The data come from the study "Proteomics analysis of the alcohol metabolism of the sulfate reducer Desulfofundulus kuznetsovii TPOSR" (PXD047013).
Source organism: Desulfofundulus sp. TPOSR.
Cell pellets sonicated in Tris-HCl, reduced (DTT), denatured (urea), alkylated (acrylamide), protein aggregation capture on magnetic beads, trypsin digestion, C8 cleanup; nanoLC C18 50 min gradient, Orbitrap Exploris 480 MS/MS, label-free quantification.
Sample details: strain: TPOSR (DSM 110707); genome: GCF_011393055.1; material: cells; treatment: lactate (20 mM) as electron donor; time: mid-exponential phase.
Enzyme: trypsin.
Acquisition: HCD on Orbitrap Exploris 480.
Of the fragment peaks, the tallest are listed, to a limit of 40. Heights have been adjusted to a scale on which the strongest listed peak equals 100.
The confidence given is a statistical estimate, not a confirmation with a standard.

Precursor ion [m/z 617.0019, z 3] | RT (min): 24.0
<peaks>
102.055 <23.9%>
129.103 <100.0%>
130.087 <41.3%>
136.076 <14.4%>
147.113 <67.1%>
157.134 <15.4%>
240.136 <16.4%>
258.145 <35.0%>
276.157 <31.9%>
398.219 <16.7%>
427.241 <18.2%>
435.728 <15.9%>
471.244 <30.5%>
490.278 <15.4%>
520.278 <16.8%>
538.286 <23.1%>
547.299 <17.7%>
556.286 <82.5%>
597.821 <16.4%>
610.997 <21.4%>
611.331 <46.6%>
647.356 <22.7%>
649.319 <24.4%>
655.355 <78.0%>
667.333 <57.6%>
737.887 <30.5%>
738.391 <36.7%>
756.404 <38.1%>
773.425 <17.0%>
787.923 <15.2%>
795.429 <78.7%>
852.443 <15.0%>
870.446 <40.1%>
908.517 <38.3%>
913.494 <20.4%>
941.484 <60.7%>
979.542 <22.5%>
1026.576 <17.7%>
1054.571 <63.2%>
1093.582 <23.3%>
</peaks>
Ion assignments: 147.113 -> y1, 276.157 -> y2, 538.286 -> y4, 667.333 -> y5, 795.429 -> y6, 398.219 -> y6++, 908.517 -> y7, 979.542 -> y8, 490.278 -> y8++, 1093.582 -> y9, 547.299 -> y9++, 597.821 -> y10++, 647.356 -> y11++, 427.241 -> b4, 556.286 -> b5, 655.355 -> b6, 756.404 -> b7, 870.446 -> b8, 435.728 -> b8++, 941.484 -> b9, 471.244 -> b9++, 1054.571 -> b10, 737.887 -> b13++, 129.103 -> y1-H2O, 130.087 -> y1-NH3, 258.145 -> y2-H2O, 520.278 -> y4-H2O, 649.319 -> y5-H2O, 738.391 -> b7-H2O, 852.443 -> b8-H2O, 913.494 -> a9, 1026.576 -> a10, 610.997 -> prec-H2O+++, 611.331 -> prec-NH3+++, 102.055 -> imm E, 136.076 -> imm Y
Best candidate: GRNVEVTNALKEYVEK (high)
Mods: none
Molecular formula: C80H133N23O27
Error: +5.3 ppm
Share of listed intensity explained: 95%
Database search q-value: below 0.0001
Observed mass: 1847.984 Da
Order taken from the database: G1-V4